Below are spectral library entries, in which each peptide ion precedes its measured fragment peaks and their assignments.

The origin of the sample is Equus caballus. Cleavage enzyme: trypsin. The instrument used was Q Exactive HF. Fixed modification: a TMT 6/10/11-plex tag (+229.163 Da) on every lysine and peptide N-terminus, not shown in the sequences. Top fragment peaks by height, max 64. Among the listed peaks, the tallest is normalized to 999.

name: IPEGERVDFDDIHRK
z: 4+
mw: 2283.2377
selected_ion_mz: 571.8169
masses: [110.072,112.087,115.087,120.081,136.076,141.102,158.092,158.136,169.097,173.149,175.119,175.156,176.160,186.153,188.160,212.002,227.102,230.170,248.180,251.150,266.150,315.259,318.194,326.708,335.221,343.254,376.275,383.250,391.763,425.262,443.282,447.313,449.277,456.261,471.313,501.323,505.318,515.350,517.282,538.678,544.369,544.839,550.344,562.357,563.308,569.349,580.325,594.708,625.395,626.402,637.838,643.000,648.004,652.410,687.372,694.356,709.711,751.869,783.363,807.513,934.390,985.557,1045.458,1160.484]
heights: [474,48,34,69,52,199,36,35,178,34,155,37,52,34,73,49,30,999,462,39,41,184,31,85,37,313,309,32,388,51,31,36,136,36,59,47,34,80,48,129,58,58,90,34,71,70,83,168,49,51,71,59,51,39,37,53,50,165,46,78,43,34,47,81]
annotation: ["immonium H","immonium R-NH3",null,"immonium F",null,null,null,null,null,null,null,null,null,null,null,null,"internal PE","intact tag",null,"internal IH",null,"a1",null,"y3-NH3^2","y3^2","b1","y1","y4-NH3^2","y4^2",null,null,null,"y5^2","b6^2",null,null,null,"y2-NH3",null,null,null,null,null,null,"b8^2","b3","y7^2",null,null,null,"y8^2",null,"y14^3","y3-NH3","y9^2","b10^2",null,"b11^2",null,null,null,null,null,null]
Match probability: 0.99

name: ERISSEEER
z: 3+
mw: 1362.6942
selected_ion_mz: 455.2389
masses: [110.071,112.087,115.087,116.071,146.060,158.092,170.120,173.149,174.055,175.119,176.159,184.118,188.159,213.184,213.192,217.082,230.170,245.181,247.177,248.180,258.160,259.091,269.123,271.181,272.135,286.150,287.134,289.161,304.161,331.216,359.212,367.228,376.238,387.736,401.734,405.286,418.203,433.203,440.803,449.234,452.258,466.255,470.292,473.290,494.284,498.287,503.251,516.779,529.234,530.776,544.234,562.246,576.793,581.300,583.377,595.300,603.291,603.789,611.370,649.278,698.399,718.296,736.310,849.392]
heights: [392,139,90,86,118,117,103,33,48,542,40,49,33,36,84,46,308,53,48,999,149,39,41,103,47,33,39,92,362,31,78,55,81,56,59,87,43,116,53,61,161,231,51,36,113,244,54,261,33,165,43,79,35,89,50,81,66,118,84,155,36,37,174,84]
annotation: [null,"immonium R-NH3",null,null,null,"y1-NH3",null,null,null,"y1",null,null,null,null,null,"internal SE","intact tag",null,null,null,"b2^2","internal EE",null,null,null,"y2-H2O","y2-NH3",null,"y2","a1","b1",null,null,null,"b5^2",null,null,"y3",null,"p-H2O^3",null,"b6^2",null,null,null,"b2-NH3","y8^2",null,null,"b7^2","y4-H2O","y4",null,null,null,"b8^2",null,null,"b3-NH3","y5","b4-NH3","y6-H2O","y6","y7"]
Match probability: 0.99

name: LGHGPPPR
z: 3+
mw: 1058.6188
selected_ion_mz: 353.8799
masses: [110.072,112.087,115.087,116.071,134.076,155.081,158.092,167.092,175.119,176.160,185.115,186.152,188.160,188.165,195.087,195.112,212.139,212.551,229.167,230.170,233.641,247.176,247.196,248.180,252.134,255.145,255.173,262.183,269.171,272.172,273.212,287.227,287.729,293.706,297.681,301.206,309.191,315.258,338.898,339.692,340.195,343.254,351.212,352.197,360.281,361.284,369.224,372.279,373.219,388.238,399.271,400.275,407.232,409.217,434.808,449.250,466.277,478.270,509.339,512.301,523.298,537.332,549.309,594.355]
heights: [999,40,36,36,25,92,53,33,292,58,23,38,103,25,27,40,50,200,29,806,45,52,288,746,24,72,388,199,192,108,55,115,158,27,42,65,50,80,30,29,40,168,53,74,93,120,376,34,34,26,25,626,36,24,26,24,179,36,76,22,185,44,65,81]
annotation: ["immonium H","immonium R-NH3",null,null,null,"internal GP","y1-NH3","internal GH-CO","y1",null,"y3^2",null,null,null,"internal GH","internal PP",null,null,null,"intact tag","y4^2",null,null,null,"internal GPP","y2-NH3",null,null,"b3^2","y2",null,null,null,null,"b4^2",null,null,"a1",null,null,null,"b1","y3-H2O","y3-NH3",null,null,"y3","a2",null,null,null,"b2",null,null,null,"y4-NH3","y4",null,"a3",null,"y5","b3",null,"b4"]
Match probability: 0.99